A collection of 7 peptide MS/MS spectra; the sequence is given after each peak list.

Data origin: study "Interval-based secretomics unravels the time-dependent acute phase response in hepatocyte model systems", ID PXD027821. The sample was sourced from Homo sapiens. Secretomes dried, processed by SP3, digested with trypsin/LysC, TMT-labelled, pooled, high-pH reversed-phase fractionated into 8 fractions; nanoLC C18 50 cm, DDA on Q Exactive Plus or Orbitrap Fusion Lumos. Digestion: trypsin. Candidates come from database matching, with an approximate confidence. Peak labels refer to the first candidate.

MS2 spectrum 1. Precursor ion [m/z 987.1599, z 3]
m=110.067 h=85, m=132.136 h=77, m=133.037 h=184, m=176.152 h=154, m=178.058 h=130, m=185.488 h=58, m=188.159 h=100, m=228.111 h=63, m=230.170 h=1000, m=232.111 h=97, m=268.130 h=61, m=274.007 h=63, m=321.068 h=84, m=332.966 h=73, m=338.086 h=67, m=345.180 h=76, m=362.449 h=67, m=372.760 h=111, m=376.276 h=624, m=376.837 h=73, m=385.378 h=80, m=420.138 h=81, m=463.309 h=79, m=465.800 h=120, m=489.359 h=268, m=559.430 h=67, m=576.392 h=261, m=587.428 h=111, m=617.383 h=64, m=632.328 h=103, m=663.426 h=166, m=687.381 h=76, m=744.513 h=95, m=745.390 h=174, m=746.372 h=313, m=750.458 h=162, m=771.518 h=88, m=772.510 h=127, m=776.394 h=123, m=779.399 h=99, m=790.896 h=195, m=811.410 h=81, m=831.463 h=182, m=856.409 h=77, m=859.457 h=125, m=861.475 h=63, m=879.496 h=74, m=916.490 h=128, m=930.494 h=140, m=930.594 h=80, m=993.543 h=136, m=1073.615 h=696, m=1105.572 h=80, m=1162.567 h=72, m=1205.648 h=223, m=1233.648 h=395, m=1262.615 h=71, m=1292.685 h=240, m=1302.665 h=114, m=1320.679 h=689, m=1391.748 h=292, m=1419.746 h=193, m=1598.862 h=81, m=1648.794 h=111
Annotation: y1+ = 376.276; y2+ = 489.359; y3+ = 576.392; y4+ = 663.426; y5+ = 750.458; y6+ = 879.496; y7+ = 993.543; b1+ = 587.428; b3+ = 772.510; b5+ = 1073.615; b6+ = 1233.648; b7+ = 1320.679; b8+ = 1419.746; b7-H2O+ = 1302.665; a1+ = 559.430; a3+ = 744.513; a6+ = 1205.648; a7+ = 1292.685; a8+ = 1391.748; int C(+57.02)C(+57.02) = 321.068; int VC(+57.02)C(+57.02) = 420.138; cleaved tag = 230.170
Sequence: (+229.16)-K(+229.16)GQWDC(+57.02)SVC(+57.02)C(+57.02)VQNESSSLK(+229.16) (0.99)

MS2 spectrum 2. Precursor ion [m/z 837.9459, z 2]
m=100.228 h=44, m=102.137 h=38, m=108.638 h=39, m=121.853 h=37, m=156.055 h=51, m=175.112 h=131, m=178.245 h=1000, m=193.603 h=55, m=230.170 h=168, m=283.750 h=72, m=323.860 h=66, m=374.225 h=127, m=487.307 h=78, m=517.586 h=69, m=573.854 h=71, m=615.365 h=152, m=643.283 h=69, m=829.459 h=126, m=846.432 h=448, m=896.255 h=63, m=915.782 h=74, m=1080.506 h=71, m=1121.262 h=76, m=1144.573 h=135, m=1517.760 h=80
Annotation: y8+ = 846.432; b2+ = 374.225; b3+ = 487.307; b4+ = 615.365; b6+ = 829.459; b9+ = 1144.573; cleaved tag = 230.170
Sequence: (+229.16)-GSIQVDGEELVSGR (0.90)

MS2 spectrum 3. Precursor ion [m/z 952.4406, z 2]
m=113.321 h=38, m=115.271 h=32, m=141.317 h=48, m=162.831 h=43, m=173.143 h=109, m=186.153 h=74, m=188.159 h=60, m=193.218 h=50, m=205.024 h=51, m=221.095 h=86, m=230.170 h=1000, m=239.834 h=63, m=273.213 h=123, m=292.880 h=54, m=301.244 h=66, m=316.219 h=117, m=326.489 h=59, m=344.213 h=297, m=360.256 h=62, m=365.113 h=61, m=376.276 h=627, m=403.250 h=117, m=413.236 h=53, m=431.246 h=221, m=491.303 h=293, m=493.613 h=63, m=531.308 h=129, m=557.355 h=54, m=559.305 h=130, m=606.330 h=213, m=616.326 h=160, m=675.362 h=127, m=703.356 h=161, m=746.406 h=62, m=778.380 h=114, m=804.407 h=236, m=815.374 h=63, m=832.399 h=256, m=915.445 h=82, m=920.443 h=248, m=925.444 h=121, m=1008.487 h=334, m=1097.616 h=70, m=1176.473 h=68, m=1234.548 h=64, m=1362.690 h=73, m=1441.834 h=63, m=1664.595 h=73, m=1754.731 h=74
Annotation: y1+ = 376.276; y2+ = 491.303; y3+ = 606.330; y5+ = 778.380; y6+ = 925.444; b1+ = 344.213; b2+ = 431.246; b3+ = 559.305; b4+ = 616.326; b5+ = 703.356; b6+ = 832.399; y7-CH4SO+ = 1008.487; b2-H2O+ = 413.236; b6-NH3+ = 815.374; b10-CH4SO+ = 1234.548; a1+ = 316.219; a2+ = 403.250; a3+ = 531.308; a5+ = 675.362; a6+ = 804.407; prec-CH4SO++ = 920.443; cleaved tag = 230.170
Sequence: (+229.16)-NSQGSEM(+15.99)FGDDDK(+229.16) (0.99)

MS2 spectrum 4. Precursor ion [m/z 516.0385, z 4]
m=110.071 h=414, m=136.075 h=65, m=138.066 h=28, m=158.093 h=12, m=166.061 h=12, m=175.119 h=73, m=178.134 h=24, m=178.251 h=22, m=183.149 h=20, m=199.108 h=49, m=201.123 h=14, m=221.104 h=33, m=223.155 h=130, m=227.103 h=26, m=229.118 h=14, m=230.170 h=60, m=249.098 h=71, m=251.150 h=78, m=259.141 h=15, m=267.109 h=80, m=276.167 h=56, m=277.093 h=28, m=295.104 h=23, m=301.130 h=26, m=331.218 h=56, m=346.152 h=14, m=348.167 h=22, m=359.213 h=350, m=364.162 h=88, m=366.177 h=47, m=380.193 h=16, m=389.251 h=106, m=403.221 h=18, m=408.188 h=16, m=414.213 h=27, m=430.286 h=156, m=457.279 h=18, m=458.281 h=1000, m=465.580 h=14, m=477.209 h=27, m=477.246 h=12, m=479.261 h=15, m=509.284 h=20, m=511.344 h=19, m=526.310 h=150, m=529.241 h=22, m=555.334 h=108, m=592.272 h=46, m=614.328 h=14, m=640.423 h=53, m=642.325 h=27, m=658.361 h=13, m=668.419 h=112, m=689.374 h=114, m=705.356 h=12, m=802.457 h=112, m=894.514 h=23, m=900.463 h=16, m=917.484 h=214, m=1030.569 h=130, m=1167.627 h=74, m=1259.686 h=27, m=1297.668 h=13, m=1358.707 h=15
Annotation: y1+ = 175.119; y2+ = 276.167; y3+ = 389.251; y4+ = 526.310; y5+ = 689.374; y6+ = 802.457; y7+ = 917.484; y8+ = 1030.569; y9+ = 1167.627; b1+ = 359.213; b2+ = 458.281; b3+ = 555.334; b4+ = 668.419; b6+ = 894.514; b9+ = 1259.686; y1-NH3+ = 158.093; y2-NH3+ = 259.141; y4-NH3+ = 509.284; y7-NH3+ = 900.463; a1+ = 331.218; a2+ = 430.286; a4+ = 640.423; int PE-CO = 199.108; int ID-CO = 201.123; int HI-CO = 223.155; int PE = 227.103; int ID = 229.118; int EH-H2O = 249.098; int HI = 251.150; int EH = 267.109; int YH = 301.130; int PEH-H2O = 346.152; int PEH = 364.162; int HID = 366.177; int EHI = 380.193; int IYH = 414.213; int IPEH = 477.246; int HIDI = 479.261; int DIYH = 529.241; int PEHID = 592.272; int PEHIDI = 705.356; imm(H) = 110.071; imm(Y) = 136.075; cleaved tag = 230.170
Sequence: (+229.16)-EVPIPEHIDIYHLTR (0.99)

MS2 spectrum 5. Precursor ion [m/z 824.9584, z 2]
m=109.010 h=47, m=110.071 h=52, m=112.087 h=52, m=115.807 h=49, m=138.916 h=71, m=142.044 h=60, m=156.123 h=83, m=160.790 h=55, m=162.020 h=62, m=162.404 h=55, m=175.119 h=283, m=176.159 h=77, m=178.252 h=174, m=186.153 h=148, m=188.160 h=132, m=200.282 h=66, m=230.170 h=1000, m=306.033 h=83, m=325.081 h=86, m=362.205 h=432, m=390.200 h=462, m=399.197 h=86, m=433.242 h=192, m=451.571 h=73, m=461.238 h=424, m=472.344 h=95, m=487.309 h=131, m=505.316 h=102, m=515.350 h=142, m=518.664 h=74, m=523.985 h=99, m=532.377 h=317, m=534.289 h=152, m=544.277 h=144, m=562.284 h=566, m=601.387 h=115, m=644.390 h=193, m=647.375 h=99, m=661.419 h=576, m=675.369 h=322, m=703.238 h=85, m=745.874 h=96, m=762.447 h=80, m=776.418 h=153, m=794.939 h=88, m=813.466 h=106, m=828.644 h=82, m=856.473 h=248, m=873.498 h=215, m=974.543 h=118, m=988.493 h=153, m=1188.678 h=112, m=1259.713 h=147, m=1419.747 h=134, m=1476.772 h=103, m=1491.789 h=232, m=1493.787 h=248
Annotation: y1+ = 175.119; y2+ = 532.377; y3+ = 661.419; y5+ = 873.498; y6+ = 974.543; y8+ = 1188.678; y9+ = 1259.713; b1+ = 390.200; b2+ = 461.238; b3+ = 562.284; b4+ = 675.369; b5+ = 776.418; b7+ = 988.493; y2-NH3+ = 515.350; y3-NH3+ = 644.390; y5-NH3+ = 856.473; b3-H2O+ = 544.277; a1+ = 362.205; a2+ = 433.242; a3+ = 534.289; a4+ = 647.375; int EK(+229.16) = 487.309; imm(R-NH3) = 112.087; cleaved tag = 230.170
Sequence: (+229.16)-C(+57.02)ATITPDEK(+229.16)R (0.99)

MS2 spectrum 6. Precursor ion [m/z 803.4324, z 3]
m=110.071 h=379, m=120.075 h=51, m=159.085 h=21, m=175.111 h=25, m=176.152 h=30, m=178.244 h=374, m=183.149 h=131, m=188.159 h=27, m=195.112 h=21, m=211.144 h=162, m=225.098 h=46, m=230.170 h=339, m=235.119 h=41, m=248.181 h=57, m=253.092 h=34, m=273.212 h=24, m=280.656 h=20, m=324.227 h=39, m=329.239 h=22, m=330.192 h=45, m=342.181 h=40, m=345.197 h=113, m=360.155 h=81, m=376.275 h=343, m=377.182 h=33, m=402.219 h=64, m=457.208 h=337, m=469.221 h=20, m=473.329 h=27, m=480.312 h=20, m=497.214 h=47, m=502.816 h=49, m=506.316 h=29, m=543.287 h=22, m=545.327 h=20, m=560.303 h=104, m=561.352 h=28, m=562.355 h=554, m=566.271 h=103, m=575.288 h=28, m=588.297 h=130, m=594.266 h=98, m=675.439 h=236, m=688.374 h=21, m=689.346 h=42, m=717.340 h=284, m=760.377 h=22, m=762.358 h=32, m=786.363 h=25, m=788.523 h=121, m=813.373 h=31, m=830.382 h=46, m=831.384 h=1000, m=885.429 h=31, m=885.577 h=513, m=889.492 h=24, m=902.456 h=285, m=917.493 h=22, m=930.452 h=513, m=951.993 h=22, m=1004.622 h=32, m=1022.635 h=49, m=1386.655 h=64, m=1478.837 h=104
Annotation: y1+ = 376.275; y2+ = 562.355; y3+ = 675.439; y4+ = 788.523; y5+ = 885.577; y6+ = 1022.635; y10+ = 1478.837; b1+ = 345.197; b2+ = 402.219; b3+ = 588.297; b4+ = 717.340; b5+ = 831.384; b6+ = 930.452; b10+ = 1386.655; b11++ = 762.358; y2-NH3+ = 545.327; b5-H2O+ = 813.373; a3+ = 560.303; a4+ = 689.346; a6+ = 902.456; int PL-CO = 183.149; int PP = 195.112; int PL = 211.144; int DH-CO = 225.098; int HP = 235.119; int DH = 253.092; int PLI = 324.227; int PPF = 342.181; int PFD = 360.155; int PPFD = 457.208; int PFDH = 497.214; int PPFDH = 594.266; imm(H) = 110.071; cleaved tag = 230.170
Sequence: (+229.16)-DGWENVPPFDHPLIWK(+229.16) (0.99)

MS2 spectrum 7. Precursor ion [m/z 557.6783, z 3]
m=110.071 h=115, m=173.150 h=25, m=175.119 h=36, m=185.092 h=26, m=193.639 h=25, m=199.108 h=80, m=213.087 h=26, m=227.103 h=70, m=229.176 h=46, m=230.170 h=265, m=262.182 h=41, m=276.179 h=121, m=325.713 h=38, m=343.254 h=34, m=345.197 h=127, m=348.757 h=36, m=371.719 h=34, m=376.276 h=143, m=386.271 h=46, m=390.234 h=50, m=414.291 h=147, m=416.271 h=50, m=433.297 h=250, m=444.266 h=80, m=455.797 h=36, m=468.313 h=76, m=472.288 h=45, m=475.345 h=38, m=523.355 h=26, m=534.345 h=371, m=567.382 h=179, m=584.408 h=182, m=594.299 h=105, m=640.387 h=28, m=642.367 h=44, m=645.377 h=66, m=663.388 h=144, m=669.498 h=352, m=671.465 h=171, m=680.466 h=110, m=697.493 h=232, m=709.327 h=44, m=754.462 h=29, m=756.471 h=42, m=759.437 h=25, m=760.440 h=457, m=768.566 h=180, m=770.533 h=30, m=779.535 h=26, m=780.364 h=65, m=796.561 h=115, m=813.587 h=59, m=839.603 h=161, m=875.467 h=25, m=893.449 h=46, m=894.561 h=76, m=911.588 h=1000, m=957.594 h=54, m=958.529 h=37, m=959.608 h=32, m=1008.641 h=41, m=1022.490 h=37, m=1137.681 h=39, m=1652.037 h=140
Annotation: y1+ = 376.276; y2+ = 433.297; y3+ = 534.345; y4+ = 663.388; y5+ = 760.440; y6+ = 875.467; b1+ = 386.271; b1++ = 193.639; b3+ = 584.408; b4+ = 697.493; b5+ = 796.561; b6+ = 911.588; b7+ = 1008.641; b8+ = 1137.681; y2-NH3+ = 416.271; y4-H2O+ = 645.377; y5-H2O++ = 371.719; b2-NH3+ = 468.313; b3-NH3+ = 567.382; b4-NH3+ = 680.466; b5-NH3+ = 779.535; b6-NH3+ = 894.561; a4+ = 669.498; a5+ = 768.566; int DP-CO = 185.092; int PE-CO = 199.108; int DP = 213.087; int PE = 227.103; cleaved tag = 230.170
Sequence: (+229.16)-RVVIVDPETGK(+229.16) (0.99)